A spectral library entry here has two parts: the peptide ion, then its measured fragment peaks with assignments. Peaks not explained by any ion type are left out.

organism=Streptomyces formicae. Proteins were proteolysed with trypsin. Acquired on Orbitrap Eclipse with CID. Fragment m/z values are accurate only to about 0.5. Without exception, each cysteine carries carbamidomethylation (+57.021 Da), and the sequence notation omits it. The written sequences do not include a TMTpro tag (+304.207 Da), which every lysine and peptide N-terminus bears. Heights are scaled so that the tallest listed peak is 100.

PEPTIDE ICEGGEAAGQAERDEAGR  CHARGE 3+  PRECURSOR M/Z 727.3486
```
874.9, 100% (b14(2+))
939.3, 66% (b15(2+))
432.2, 63% (y4)
1003.5, 57% (b17(2+) or b7-H2O)
615.8, 55% (y12(2+))
950.5, 37% (b6)
881.8, 34% (y17(2+))
737.3, 33% (y15(2+))
303.1, 33% (y3)
707.3, 27% (b3)
547.2, 26% (y5)
580.5, 22% (y11(2+))
975.4, 22% (b16(2+))
418.3, 16% (b1)
674.8, 16% (b11(2+))
```
Conf.: 99%